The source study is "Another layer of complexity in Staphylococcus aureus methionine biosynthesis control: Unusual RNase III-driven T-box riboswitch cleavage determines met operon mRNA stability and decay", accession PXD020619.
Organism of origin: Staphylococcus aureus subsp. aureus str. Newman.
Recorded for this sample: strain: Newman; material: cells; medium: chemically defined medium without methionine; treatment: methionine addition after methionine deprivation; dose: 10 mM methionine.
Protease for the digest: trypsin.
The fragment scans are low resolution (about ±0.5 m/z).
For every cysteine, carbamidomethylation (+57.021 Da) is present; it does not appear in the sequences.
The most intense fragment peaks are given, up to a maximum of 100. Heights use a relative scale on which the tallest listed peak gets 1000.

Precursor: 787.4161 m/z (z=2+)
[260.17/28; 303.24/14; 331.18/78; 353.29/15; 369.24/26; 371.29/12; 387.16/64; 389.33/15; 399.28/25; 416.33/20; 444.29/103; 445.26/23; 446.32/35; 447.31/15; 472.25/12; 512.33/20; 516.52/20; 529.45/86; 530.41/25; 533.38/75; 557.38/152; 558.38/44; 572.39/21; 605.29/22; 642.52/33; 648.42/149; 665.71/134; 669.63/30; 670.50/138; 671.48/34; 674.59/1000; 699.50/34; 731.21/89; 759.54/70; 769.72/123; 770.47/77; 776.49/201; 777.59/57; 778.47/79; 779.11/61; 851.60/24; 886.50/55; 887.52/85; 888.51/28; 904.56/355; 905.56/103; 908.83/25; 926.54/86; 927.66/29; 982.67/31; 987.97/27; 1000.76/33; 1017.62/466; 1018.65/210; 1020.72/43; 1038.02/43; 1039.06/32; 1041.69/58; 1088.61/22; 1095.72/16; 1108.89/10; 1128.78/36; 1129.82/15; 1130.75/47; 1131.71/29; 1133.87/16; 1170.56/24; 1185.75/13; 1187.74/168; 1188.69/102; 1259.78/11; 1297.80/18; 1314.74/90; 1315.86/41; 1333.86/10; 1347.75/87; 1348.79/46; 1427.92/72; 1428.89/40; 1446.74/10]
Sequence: IICGILQQDSGEIK [0.99]
Calculated monoisotopic mass: 1572.8181 Da | Share of listed intensity explained: 83% | Bonds covered: 13 of 13 | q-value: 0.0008 | Source protein: Lantibiotic immunity protein F (bsaF, A0A0H3K976) | Position in protein: 50-63 | Organism: Staphylococcus aureus | Order taken from the database: none
Assignments: y2 (260.17); b3-H2O (369.24); b3 (387.16); y3 (389.33); b4 (444.29); b4 M+1 (445.26); y4 (446.32); a5 (529.45); y5 (533.38); b5 (557.38); b5 M+1 (558.38); a6 (642.52); y6 (648.42); y12-H2O²⁺ (665.71); b6 (670.50); b6 M+1 (671.48); y12²⁺ (674.59); y13²⁺ (731.21); y7-NH3 (759.54); y7 (776.49); y7 M+1 (777.59); p-H2O²⁺ (778.47); y8-H2O (886.50); y8-NH3 (887.52); y8-NH3 M+1 (888.51); y8 (904.56); y8 M+1 (905.56); b8 (926.54); b8 M+1 (927.66); y9 (1017.62); y9 M+1 (1018.65); b9 (1041.69); b10 (1128.78); b10 M+1 (1129.82); y10 (1130.75); y10 M+1 (1131.71); b11 (1185.75); y11 (1187.74); y11 M+1 (1188.69); b12 (1314.74); b12 M+1 (1315.86); y12 (1347.75); y12 M+1 (1348.79); b13 (1427.92); b13 M+1 (1428.89)